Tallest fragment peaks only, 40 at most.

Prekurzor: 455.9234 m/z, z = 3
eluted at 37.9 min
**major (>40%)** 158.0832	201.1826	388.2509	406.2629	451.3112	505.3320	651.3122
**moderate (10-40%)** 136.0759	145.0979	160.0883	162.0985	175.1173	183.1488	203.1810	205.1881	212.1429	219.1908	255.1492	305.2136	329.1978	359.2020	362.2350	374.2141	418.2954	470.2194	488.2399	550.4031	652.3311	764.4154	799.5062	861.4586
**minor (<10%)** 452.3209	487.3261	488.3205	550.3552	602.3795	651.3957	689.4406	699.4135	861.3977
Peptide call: [+304.2054]-TVPLYESPR - 90%
Modified residues: an iTRAQ 8-plex tag on the N-terminus | Molecular formula: C55[13C]7H100N15[15N]O18 | Theoretical neutral mass: 1364.7607 Da | Matched intensity: 34% | From protein: DNA damage-binding protein 1 (DDB1, Q16531) | Position in protein: 714-722 | Protein's organism: Homo sapiens | Order not shown by the fragments: S7-P8
Peak annotations: 136.0759 is immonium Y, 175.1173 is y1, 255.1492 is y2-NH3, 305.2136 is cleaved tag, 359.2020 is y3, 406.2629 is b1, 487.3261 is b2-H2O, 488.2399 is y4, 505.3320 is b2, 602.3795 is b3, 651.3122 is y5, 861.4586 is y7

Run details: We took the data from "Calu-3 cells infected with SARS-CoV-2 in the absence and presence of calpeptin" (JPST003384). This sample is of Homo sapiens origin. Cell lysate proteins digested and fractionated (apparently cation exchange, CEX fractions); 85 min LC gradient on a TripleTOF 5600. Sample details: strain: Calu-3; material: cells. Cleavage enzyme: trypsin. Measurements were performed with TripleTOF 5600 as the instrument.